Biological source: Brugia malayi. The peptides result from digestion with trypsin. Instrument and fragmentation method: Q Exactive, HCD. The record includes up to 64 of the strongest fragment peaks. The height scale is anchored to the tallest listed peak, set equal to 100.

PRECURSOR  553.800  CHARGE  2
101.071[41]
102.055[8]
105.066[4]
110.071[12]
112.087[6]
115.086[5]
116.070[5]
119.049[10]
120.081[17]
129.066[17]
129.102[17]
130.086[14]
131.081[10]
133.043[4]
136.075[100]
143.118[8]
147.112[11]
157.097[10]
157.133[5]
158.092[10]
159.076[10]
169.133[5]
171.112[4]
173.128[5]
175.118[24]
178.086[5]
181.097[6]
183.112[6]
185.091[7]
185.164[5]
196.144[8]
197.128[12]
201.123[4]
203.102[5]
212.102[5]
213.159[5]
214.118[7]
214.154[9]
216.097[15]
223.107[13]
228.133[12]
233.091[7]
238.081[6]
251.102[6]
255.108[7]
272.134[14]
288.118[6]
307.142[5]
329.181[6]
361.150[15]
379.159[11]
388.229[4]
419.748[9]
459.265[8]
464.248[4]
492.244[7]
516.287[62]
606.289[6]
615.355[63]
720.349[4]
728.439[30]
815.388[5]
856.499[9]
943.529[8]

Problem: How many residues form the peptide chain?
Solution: Its length is 10 residues.

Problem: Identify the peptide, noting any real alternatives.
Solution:
1) YSQIVGAVNR | very strong, 99%

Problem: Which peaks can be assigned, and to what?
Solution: [(101.07, "imm. Q"), (112.09, "imm. R-NH3"), (129.07, "internal GA"), (129.10, "internal VG-CO"), (136.08, "imm. Y"), (143.12, "internal AV-CO"), (157.10, "internal VG"), (158.09, "y1-NH3"), (171.11, "internal AV"), (175.12, "y1"), (185.16, "internal IV-CO"), (213.16, "internal IV"), (214.12, "internal VN"), (216.10, "internal SQ"), (223.11, "a2"), (228.13, "internal VGA"), (233.09, "b2-H2O"), (251.10, "b2"), (272.13, "y2-NH3"), (329.18, "internal SQI"), (361.15, "b3-H2O"), (379.16, "b3"), (388.23, "y3"), (459.27, "y4"), (464.25, "a4"), (492.24, "b4"), (516.29, "y5"), (615.36, "y6"), (728.44, "y7"), (856.50, "y8"), (943.53, "y9")]

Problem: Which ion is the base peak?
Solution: m/z 136.075 corresponds to imm. Y, i.e. the immonium ion of tyrosine.

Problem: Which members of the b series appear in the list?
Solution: b2, b3 and b4.

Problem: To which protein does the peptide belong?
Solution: Bm1759 (Bma-rbm-26, A0A5S6PDZ9), residues 447 to 456.